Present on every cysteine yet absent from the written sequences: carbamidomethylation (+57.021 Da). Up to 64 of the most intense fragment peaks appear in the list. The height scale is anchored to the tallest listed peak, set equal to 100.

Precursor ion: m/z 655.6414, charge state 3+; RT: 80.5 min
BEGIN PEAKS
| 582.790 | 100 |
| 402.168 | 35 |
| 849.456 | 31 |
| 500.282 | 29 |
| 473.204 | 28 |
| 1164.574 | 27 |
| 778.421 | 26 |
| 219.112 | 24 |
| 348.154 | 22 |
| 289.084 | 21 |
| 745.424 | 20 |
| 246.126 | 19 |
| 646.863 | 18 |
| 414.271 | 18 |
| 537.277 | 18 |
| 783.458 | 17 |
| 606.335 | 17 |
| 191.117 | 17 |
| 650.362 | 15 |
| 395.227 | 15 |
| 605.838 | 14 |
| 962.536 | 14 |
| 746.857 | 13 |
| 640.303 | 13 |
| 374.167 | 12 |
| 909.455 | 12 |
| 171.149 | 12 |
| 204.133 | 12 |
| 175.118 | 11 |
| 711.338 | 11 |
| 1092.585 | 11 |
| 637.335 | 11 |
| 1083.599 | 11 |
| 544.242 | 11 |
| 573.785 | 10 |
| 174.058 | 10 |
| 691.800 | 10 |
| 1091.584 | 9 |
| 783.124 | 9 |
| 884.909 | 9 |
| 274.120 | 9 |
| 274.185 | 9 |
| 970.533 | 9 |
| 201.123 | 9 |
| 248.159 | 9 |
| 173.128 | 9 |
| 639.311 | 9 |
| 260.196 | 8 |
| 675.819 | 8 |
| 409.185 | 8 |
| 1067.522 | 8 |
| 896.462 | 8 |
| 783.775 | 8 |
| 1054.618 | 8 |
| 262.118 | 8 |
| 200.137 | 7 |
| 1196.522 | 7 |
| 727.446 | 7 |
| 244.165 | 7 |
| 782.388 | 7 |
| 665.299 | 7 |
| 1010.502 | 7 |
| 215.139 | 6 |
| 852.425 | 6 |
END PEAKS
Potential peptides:
  (ac)-MDLAAAADPGTGSQHPEVR - confident
Bonds covered: 16 of 18
Fragment annotation: b(1) 174.058 | y(1) 175.118 | y(2) 274.185 | b(2) 289.084 | int. TGSQ 374.167 | b(3) 402.168 | b(4) 473.204 | y(4) 500.282 | b(5) 544.242 | y(11)-H2O^2 573.785 | y(11)^2 582.790 | y(5) 637.335 | y(12)^2 640.303 | y(13)^2 675.819 | y(14)^2 711.338 | y(15)^2 746.857 | y(7) 852.425 | y(8) 909.455 | y(9) 1010.502 | y(10) 1067.522 | y(11) 1164.574
Further peaks fit a co-eluting peptide: FAELAQIYAQR [z=2] - b(2) 219.112 | b(3) 348.154 | y(4) 537.277 | y(5) 650.362 | y(6) 778.421 | y(7) 849.456 | y(8) 962.536 | y(9) 1091.584

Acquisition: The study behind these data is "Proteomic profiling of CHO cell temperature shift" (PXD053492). Sample: Cricetulus griseus. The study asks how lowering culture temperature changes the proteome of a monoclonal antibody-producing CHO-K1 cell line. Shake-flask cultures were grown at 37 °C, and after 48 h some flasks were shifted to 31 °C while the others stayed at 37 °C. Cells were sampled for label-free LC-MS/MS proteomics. Conditions of this sample: strain: CHO-K1 (monoclonal antibody producing); material: cells; medium: SFM-II; treatment: temperature shift to 31 °C. Protein digestion was performed with trypsin. Peptides were fragmented with HCD and the spectra were recorded on Orbitrap Eclipse.